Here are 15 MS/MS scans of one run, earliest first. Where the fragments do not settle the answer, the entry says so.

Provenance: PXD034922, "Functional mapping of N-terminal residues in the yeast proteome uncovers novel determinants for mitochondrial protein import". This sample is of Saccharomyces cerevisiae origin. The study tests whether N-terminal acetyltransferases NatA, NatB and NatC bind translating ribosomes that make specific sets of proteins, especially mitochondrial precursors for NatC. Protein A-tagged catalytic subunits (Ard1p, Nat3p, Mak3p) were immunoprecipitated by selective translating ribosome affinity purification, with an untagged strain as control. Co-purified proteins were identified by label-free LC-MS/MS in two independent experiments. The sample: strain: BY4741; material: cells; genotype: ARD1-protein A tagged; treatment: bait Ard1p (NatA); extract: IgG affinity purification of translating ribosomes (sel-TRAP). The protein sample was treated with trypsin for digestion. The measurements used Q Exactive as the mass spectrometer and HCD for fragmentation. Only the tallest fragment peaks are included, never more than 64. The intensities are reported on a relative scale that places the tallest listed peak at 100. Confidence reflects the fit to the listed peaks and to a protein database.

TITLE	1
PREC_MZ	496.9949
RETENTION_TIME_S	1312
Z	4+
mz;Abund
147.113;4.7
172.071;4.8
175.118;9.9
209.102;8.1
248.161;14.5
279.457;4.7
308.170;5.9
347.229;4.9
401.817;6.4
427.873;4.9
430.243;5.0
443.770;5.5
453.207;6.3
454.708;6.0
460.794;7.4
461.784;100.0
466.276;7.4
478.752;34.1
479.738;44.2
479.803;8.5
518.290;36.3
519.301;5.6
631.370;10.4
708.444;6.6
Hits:
#1 GNHKQDEVSTEELGNVTK | good, 90%
Labelled peaks:
147.11  y1
172.07  b2
248.16  y2
347.23  y3
454.71  b8^2
518.29  y5
631.37  y6

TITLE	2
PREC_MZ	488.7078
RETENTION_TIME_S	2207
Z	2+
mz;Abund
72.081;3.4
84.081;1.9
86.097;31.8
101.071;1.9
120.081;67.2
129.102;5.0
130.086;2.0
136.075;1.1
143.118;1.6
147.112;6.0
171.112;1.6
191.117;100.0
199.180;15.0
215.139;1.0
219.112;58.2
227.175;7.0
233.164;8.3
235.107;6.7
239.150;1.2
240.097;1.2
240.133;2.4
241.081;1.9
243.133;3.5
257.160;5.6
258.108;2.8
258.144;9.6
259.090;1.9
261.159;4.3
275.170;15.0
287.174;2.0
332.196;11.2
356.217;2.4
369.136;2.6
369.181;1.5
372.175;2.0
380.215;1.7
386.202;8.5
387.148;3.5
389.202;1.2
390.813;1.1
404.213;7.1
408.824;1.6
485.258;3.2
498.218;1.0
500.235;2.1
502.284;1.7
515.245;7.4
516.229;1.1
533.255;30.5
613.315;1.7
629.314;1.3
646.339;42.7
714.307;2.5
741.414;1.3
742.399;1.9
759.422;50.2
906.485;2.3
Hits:
#1 DFGYMSEK | good, 90%
Labelled peaks:
84.08  immonium K-NH3
120.08  immonium F
129.10  y1-H2O
130.09  y1-NH3
136.08  immonium Y
147.11  y1
235.11  a2
258.14  y2-H2O
714.31  y6

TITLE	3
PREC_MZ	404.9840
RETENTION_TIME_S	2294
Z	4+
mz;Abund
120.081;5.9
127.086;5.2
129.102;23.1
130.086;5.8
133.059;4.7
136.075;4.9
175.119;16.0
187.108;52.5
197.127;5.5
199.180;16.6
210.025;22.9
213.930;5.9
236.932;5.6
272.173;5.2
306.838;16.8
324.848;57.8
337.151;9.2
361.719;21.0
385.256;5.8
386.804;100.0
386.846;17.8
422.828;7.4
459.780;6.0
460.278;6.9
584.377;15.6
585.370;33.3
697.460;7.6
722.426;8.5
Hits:
#1 DVENKIPVHSIIPR | good, 90%
Labelled peaks:
175.12  y1
187.11  a2
272.17  y2
361.72  y6^2
385.26  y3
459.78  y8^2
460.28  y8^2+i
585.37  y5
722.43  y6

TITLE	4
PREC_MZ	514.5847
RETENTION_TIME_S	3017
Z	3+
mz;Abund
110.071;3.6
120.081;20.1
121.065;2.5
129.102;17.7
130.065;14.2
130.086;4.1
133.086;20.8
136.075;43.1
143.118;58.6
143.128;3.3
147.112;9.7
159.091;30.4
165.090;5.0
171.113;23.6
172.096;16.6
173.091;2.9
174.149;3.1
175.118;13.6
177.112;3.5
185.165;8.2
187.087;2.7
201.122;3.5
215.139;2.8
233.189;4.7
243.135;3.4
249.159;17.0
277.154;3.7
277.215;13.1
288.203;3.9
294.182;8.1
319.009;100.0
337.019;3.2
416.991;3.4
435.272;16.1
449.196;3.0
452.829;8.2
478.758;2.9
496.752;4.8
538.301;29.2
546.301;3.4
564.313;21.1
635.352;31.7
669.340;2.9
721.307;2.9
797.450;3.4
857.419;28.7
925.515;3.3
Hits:
#1 NKYEEGWAEFIR | firm, 99%
Labelled peaks:
120.08  immonium F
136.08  immonium Y
159.09  immonium W
175.12  y1
288.20  y2
435.27  y3
546.30  y4-H2O
564.31  y4
635.35  y5
721.31  b6

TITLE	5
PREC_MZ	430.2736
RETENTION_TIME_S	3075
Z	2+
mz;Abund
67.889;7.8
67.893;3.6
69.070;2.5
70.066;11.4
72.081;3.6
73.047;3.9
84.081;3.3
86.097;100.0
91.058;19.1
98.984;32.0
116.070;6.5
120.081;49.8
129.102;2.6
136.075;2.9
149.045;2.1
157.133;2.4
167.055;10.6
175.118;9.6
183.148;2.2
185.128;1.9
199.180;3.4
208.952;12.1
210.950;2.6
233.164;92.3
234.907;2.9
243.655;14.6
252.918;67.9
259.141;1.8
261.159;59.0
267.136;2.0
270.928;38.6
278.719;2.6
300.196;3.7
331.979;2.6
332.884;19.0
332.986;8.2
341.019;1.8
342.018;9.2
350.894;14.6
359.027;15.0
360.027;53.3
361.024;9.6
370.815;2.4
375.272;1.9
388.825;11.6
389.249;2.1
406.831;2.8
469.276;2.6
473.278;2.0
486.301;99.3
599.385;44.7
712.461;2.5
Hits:
#1 FIIPITR | firm, 99%
Labelled peaks:
70.07  immonium P
86.10  immonium L/I
120.08  immonium F
175.12  y1
233.16  a2
243.66  y4^2
259.14  y2-NH3
261.16  b2
300.20  y5^2
389.25  y3
469.28  y4-NH3
486.30  y4
599.39  y5

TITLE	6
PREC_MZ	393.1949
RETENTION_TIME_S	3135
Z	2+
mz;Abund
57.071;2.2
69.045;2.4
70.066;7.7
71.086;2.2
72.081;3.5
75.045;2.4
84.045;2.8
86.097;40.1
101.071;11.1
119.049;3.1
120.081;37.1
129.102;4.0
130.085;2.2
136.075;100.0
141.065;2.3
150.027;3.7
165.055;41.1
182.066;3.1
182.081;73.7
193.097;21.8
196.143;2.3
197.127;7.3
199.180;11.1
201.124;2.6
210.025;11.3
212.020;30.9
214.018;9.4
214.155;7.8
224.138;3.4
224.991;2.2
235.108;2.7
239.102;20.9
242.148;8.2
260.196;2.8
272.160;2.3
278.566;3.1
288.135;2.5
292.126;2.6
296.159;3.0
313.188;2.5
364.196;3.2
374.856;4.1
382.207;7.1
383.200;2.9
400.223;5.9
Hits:
#1 QLASFGY | firm, 98%
Labelled peaks:
84.05  immonium Q-NH3
86.10  immonium L/I
101.07  a1
120.08  immonium F
136.08  immonium Y
182.08  y1
214.16  a2
224.14  b2-H2O
235.11  int(SF)
239.10  y2
242.15  b2
272.16  int(LAS)
292.13  int(SFG)
296.16  b3-NH3
313.19  b3
382.21  b4-H2O
400.22  b4

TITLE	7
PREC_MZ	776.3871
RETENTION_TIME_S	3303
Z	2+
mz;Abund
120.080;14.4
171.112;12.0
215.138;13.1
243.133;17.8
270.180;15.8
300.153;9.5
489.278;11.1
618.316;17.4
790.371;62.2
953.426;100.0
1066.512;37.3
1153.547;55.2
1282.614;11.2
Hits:
#1 VGLESLYGDELNSR | firm, 99%
Labelled peaks:
171.11  int(GL)
215.14  int(LE-CO)
243.13  int(LE)
270.18  b3
300.15  int(GLE)
489.28  y4
618.32  y5
790.37  y7
953.43  y8
1066.51  y9
1153.55  y10

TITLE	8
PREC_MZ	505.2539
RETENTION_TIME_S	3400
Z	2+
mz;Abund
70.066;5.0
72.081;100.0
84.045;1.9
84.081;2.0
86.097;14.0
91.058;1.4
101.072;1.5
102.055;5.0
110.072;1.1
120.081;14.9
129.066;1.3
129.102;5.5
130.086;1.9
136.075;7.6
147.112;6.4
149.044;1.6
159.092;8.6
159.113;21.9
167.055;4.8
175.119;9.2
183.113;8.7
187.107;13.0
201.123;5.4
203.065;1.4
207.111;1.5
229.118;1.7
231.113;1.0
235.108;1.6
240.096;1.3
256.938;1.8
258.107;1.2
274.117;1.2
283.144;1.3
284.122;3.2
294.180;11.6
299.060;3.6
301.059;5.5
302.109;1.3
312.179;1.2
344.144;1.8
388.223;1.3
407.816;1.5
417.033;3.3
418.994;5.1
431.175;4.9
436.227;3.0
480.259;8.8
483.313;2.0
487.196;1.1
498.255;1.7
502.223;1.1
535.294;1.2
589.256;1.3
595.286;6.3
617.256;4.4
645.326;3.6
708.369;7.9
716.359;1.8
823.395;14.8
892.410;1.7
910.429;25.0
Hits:
#1 VSDLDWFK | firm, 99%
Labelled peaks:
72.08  immonium V
84.08  immonium K-NH3
86.10  immonium L/I
120.08  immonium F
129.10  y1-H2O
130.09  y1-NH3
147.11  y1
159.09  immonium W
159.11  a2
187.11  b2
201.12  int(DL-CO)
203.07  int(SD)
229.12  int(DL)
284.12  b3-H2O
294.18  y2
344.14  int(DLD)
431.18  int(SDLD)
480.26  y3
595.29  y4
708.37  y5
823.40  y6
892.41  y7-H2O
910.43  y7

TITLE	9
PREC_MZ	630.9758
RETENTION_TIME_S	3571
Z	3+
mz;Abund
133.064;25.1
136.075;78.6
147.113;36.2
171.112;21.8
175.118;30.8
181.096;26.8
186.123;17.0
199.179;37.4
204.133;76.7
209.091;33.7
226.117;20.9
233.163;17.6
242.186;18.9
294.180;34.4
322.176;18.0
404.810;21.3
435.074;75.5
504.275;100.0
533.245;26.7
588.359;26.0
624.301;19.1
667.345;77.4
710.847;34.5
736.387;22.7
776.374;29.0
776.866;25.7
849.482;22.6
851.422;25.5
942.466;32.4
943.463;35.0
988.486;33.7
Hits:
#1 EPIMTSMLHNLTMSTGK | good, 90%
Labelled peaks:
147.11  y1
186.12  y2-H2O
204.13  y2
209.09  b2-H2O
322.18  b3-H2O
624.30  y6
710.85  y13^2
776.37  y14^2
851.42  y8
988.49  y9

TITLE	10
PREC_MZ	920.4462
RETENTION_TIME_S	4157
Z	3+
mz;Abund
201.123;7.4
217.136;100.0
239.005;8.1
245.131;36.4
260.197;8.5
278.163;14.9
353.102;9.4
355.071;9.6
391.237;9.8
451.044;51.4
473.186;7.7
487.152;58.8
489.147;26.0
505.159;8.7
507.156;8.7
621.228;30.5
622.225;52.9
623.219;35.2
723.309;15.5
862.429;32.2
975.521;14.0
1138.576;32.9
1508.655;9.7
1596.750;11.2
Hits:
#1 MIFTDDELAKDNDIYIDENIMIK | good, 90%
Labelled peaks:
217.14  a2
245.13  b2
260.20  y2
391.24  y3
473.19  int(DDEL)
723.31  b6
862.43  y7
975.52  y8
1138.58  y9
1508.66  b13

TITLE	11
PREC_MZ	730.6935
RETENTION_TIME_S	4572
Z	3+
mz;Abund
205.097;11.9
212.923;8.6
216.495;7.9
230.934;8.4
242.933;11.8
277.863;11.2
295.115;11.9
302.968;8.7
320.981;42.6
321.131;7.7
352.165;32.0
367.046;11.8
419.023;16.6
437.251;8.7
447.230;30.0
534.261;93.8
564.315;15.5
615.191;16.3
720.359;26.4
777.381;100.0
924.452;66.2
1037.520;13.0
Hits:
#1 FGFIVMDGQGTLFGSVSGNTR | good, 90%
Labelled peaks:
205.10  b2
352.17  b3
447.23  y4
534.26  y5
564.32  b5
720.36  y7
777.38  y8
924.45  y9

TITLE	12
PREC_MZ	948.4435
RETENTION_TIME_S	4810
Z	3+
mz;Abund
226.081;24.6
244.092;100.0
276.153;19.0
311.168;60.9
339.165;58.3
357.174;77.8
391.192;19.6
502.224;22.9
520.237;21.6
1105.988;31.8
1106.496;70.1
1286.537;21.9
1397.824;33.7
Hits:
#1 ENIYIPEMIFGHLLTSSNYDDDEK | good, 90%
Labelled peaks:
226.08  b2-H2O
244.09  b2
276.15  y2
339.17  b3-H2O
357.17  b3
391.19  int(NIY)
502.22  b4-H2O
520.24  b4
1105.99  y19^2
1106.50  y19^2+i
1286.54  y11

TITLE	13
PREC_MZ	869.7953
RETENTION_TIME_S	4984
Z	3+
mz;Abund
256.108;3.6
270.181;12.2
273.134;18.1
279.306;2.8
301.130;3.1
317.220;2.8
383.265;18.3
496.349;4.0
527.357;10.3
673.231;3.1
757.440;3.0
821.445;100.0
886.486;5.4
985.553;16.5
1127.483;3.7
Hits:
#1 GVIILPDTEDDINNIVEETPLLGK | good, 90%
Labelled peaks:
270.18  b3
317.22  y3
383.27  b4
496.35  b5
527.36  y5
673.23  int(PDTEDD)
757.44  y7
886.49  y8
985.55  y9

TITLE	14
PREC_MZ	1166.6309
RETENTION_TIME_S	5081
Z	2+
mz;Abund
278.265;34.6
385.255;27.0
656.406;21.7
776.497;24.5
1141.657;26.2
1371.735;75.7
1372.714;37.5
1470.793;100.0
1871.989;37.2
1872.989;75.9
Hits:
#1 LFSIGGSTVVTEWDLATGLPLR | good, 90%
Labelled peaks:
385.26  y3
656.41  y6
1371.74  y12
1470.79  y13
1871.99  y18
1872.99  y18+i

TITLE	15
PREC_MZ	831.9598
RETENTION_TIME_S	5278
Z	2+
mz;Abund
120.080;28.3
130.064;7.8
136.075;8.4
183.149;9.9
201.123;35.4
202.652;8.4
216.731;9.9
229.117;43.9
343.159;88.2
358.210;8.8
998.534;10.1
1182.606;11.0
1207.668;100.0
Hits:
#1 DLNIPIFFQIDVTK | tentative, 60%
Labelled peaks:
120.08  immonium F
201.12  a2
229.12  b2
343.16  b3
358.21  int(PIF)
1207.67  y10